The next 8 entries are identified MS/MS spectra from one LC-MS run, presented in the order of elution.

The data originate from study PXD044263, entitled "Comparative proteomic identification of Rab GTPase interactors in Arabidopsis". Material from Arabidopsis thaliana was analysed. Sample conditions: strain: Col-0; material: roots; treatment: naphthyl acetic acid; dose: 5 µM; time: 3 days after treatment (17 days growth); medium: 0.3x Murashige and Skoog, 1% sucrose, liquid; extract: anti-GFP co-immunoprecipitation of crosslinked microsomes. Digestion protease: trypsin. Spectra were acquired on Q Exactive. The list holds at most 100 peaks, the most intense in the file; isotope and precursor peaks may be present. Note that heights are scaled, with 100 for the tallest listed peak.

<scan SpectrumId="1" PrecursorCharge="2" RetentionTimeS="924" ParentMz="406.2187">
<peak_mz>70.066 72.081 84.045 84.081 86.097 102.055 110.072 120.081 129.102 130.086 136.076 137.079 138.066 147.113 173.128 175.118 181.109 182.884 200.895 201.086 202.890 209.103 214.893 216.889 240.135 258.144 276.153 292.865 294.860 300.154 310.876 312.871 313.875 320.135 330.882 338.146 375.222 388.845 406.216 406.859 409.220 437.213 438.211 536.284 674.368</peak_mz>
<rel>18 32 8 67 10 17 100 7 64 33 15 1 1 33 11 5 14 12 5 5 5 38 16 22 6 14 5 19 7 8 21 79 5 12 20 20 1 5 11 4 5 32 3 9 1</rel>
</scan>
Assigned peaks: 72.081: imm(V), 84.045: imm(E-H2O), 84.081: imm(K-NH3), 102.055: imm(E), 110.072: imm(H), 129.102: y1-H2O, 130.086: y1-NH3, 147.113: y1, 181.109: a2, 201.086: int. AE, 209.103: b2, 258.144: y2-H2O, 276.153: y2, 300.154: int. AEV, 320.135: b3-H2O, 338.146: b3, 375.222: y3, 406.216: precursor^2, 409.220: a4, 437.213: b4, 536.284: b5, 674.368: y6
Proposed peptide: HAEVVEK 0.99
Chemical formula: C35H58N10O12
Theoretical neutral mass: 810.4236 Da
Precursor error: -0.9 ppm
Intensity explained: 64%

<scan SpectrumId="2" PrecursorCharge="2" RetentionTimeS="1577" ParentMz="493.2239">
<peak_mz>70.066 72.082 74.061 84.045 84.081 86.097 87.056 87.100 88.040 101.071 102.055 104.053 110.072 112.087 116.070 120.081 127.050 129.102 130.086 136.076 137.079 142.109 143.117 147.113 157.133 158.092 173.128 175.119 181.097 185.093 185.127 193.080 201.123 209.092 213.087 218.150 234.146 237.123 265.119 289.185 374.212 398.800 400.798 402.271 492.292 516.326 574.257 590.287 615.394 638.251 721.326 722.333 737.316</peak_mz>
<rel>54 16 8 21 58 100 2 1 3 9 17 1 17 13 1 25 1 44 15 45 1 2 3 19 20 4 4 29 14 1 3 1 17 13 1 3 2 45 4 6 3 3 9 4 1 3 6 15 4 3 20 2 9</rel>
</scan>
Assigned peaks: 74.061: a1, 84.045: imm(E-H2O), 101.071: imm(Q), 102.055: imm(E), 104.053: imm(M), 112.087: imm(R-NH3), 136.076: imm(Y), 137.079: imm(Y) 13C, 158.092: y1-NH3, 175.119: y1, 237.123: a2, 265.119: b2, 374.212: y3, 590.287: y5, 721.326: y6, 722.333: y6 13C
Proposed peptide: TYMSEAQR 0.90
Chemical formula: C40H64N12O15S
Theoretical neutral mass: 984.4335 Da
Precursor error: -0.2 ppm
Intensity explained: 33%

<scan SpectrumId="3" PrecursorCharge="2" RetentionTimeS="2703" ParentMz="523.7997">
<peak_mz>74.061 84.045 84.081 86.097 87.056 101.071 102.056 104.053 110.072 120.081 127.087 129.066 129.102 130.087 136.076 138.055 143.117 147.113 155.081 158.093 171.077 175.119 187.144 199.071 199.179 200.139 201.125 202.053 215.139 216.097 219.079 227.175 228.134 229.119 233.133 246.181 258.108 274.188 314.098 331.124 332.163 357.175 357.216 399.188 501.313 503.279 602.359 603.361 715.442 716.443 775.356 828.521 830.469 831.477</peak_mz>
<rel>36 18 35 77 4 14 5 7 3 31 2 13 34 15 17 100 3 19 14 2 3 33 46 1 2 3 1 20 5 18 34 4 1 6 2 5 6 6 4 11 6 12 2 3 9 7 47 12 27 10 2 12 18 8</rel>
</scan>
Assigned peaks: 84.045: imm(E-H2O), 84.081: imm(K-NH3), 86.097: imm(L/I), 101.071: imm(Q), 102.056: imm(E), 104.053: imm(M), 129.102: y1-H2O, 130.087: y1-NH3, 147.113: y1, 155.081: b2-CH4SO, 219.079: b2, 246.181: y2, 332.163: b3, 357.175: int. VEQ, 357.216: y3-NH3, 503.279: y4, 602.359: y5, 603.361: y5 13C, 715.442: y6, 716.443: y6 13C, 828.521: y7
Proposed peptide: AM[Oxidation]LLVEQVK 0.99
Chemical formula: C46H83N11O14S
Theoretical neutral mass: 1045.5842 Da
Precursor error: +0.6 ppm
Intensity explained: 49%

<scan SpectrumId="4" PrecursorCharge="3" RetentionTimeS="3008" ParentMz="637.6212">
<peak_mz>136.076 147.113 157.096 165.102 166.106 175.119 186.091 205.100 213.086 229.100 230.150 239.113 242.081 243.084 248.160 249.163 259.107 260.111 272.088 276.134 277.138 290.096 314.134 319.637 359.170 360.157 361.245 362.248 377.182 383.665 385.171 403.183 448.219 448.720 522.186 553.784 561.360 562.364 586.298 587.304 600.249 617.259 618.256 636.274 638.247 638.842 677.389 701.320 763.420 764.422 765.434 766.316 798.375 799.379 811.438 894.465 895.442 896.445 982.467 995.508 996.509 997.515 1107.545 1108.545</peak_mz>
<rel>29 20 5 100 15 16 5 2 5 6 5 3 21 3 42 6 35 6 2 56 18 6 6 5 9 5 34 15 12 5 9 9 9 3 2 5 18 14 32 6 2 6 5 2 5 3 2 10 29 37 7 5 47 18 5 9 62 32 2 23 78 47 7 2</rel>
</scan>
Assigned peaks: 136.076: imm(Y), 175.119: y1, 239.113: b2, 319.637: b5^2, 360.157: int. PDF, 383.665: b6^2, 448.219: y7^2, 448.720: y7^2 13C, 586.298: y4, 587.304: y4 13C, 701.320: y5, 766.316: b6, 798.375: y6, 799.379: y6 13C, 982.467: y8
Proposed peptide: HTHFDQYSPPDFYTR 0.99
Chemical formula: C88H115N23O26
Theoretical neutral mass: 1909.8384 Da
Precursor error: +1.8 ppm
Intensity explained: 18%

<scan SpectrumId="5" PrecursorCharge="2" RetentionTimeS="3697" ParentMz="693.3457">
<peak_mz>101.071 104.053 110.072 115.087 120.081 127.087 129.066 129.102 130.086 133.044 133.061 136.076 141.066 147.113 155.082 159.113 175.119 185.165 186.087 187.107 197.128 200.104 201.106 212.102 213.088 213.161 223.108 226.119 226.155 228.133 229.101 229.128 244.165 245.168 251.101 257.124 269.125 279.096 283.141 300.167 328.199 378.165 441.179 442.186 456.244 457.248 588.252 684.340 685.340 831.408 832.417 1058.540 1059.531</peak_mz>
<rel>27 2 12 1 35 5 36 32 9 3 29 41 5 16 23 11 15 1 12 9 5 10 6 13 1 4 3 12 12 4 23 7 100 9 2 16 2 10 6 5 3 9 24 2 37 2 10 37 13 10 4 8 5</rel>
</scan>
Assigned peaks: 101.071: a2, 104.053: imm(M), 120.081: imm(F), 129.066: b2, 129.102: y1-H2O, 130.086: y1-NH3, 147.113: y1, 186.087: int. GAG, 200.104: b3, 201.106: int. PM-CO, 213.088: int. PD, 226.155: y2-H2O, 228.133: int. GGL, 229.101: int. PM, 229.128: a4, 244.165: y2, 245.168: y2 13C, 257.124: b4, 441.179: int. PMPD, 442.186: int. PMPD 13C, 456.244: y4, 457.248: y4 13C, 684.340: y6, 685.340: y6 13C, 831.408: y7, 832.417: y7 13C, 1058.540: y10
Proposed peptide: GAAGAGGLFPMPDPK 0.99
Chemical formula: C62H96N16O18S
Theoretical neutral mass: 1384.6809 Da
Precursor error: -2.9 ppm
Intensity explained: 67%

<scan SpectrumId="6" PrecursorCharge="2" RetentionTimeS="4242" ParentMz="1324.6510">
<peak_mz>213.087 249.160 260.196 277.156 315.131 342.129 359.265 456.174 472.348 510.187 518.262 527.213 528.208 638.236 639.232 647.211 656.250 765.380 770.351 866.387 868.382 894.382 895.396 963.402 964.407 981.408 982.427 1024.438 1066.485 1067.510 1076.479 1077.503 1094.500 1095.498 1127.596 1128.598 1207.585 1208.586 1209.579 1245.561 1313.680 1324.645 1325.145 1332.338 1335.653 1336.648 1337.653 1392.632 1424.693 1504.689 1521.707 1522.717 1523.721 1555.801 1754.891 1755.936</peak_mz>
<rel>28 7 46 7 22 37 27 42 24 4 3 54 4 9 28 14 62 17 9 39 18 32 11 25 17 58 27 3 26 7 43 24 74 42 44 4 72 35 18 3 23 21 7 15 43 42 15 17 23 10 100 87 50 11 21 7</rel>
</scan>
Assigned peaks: 213.087: int. PD, 249.160: a2, 260.196: y2, 277.156: b2, 315.131: int. QGE, 342.129: int. EPD, 359.265: y3, 456.174: int. PDEN, 472.348: y4, 527.213: int. PDENA, 656.250: int. PDENAE, 866.387: a7, 894.382: b7, 963.402: b8-H2O, 964.407: b8-H2O 13C, 981.408: b8, 1024.438: b18^2, 1076.479: b9-H2O, 1094.500: b9, 1095.498: b9 13C, 1127.596: y10, 1128.598: y10 13C, 1207.585: b10, 1208.586: b10 13C, 1209.579: b10 13C2, 1313.680: y12, 1324.645: precursor^2, 1325.145: precursor^2 13C, 1335.653: b11, 1336.648: b11 13C, 1337.653: b11 13C2, 1424.693: y13-NH3, 1504.689: b13-NH3, 1521.707: b13, 1522.717: b13 13C, 1523.721: b13 13C2, 1754.891: y16
Proposed peptide: IYEGMYHSLIQGEPDENAEIVLK 0.99
Chemical formula: C118H182N28O39S
Theoretical neutral mass: 2647.2840 Da
Precursor error: +1.3 ppm
Intensity explained: 84%

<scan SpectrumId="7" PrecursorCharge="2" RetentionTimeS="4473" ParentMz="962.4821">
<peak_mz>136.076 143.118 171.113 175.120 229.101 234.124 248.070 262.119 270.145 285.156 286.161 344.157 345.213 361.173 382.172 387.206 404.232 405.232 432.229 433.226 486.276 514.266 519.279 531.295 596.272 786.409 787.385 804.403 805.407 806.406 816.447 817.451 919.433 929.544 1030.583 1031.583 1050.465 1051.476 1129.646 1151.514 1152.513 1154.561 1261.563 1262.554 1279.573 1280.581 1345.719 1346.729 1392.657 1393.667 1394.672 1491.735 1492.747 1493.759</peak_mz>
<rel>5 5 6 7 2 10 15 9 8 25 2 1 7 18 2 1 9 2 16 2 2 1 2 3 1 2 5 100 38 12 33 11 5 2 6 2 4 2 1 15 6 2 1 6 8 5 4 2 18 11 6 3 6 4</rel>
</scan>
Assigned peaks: 248.070: b2, 345.213: y3, 519.279: y5, 816.447: y8, 817.451: y8 13C, 1030.583: y10, 1031.583: y10 13C, 1129.646: y11, 1345.719: y13, 1346.729: y13 13C, 1492.747: b14, 1493.759: b14 13C
Proposed peptide: SC[Carbamidomethyl]LAFSEVTIPSISSPTK 0.90
Chemical formula: C84H138N20O29S
Theoretical neutral mass: 1922.9659 Da
Precursor error: -8.5 ppm
Intensity explained: 19%
Probably co-isolated: AVNFVLQTMDPSNTVMR (2+), giving 171.113: b2, 175.120: y1, 285.156: b3, 531.295: b5, 804.403: y7, 919.433: y8, 1050.465: y9, 1151.514: y10, 1279.573: y11, 1392.657: y12, 1491.735: y13

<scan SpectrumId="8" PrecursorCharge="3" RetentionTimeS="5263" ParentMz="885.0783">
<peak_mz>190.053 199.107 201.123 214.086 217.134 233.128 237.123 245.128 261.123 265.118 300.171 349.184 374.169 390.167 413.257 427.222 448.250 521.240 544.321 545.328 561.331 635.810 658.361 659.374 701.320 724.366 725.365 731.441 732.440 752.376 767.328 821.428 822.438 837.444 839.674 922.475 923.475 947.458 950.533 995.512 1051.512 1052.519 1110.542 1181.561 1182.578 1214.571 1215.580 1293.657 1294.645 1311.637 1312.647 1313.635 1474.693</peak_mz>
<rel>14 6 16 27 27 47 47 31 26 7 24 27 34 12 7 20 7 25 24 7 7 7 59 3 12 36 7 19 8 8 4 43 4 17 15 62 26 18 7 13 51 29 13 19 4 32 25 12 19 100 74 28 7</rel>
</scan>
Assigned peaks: 199.107: int. PT, 201.123: int. TV, 217.134: int. PF-CO, 233.128: int. YP-CO, 237.123: a2, 245.128: int. PF, 261.123: int. YP, 265.118: b2, 374.169: int. PFE, 390.167: int. PYE, 427.222: int. PTVE, 521.240: int. PFEF, 544.321: y5, 545.328: y5 13C, 658.361: y6, 767.328: b6-H2O, 821.428: y7, 822.438: y7 13C, 922.475: y8, 923.475: y8 13C, 1051.512: y9, 1052.519: y9 13C, 1214.571: y10, 1215.580: y10 13C, 1311.637: y11, 1312.647: y11 13C
Proposed peptide: TYPFEFPTVEMPYETYNGVNVR 0.90
Chemical formula: C123H173N27O37S
Theoretical neutral mass: 2652.2206 Da
Precursor error: -2.9 ppm
Intensity explained: 69%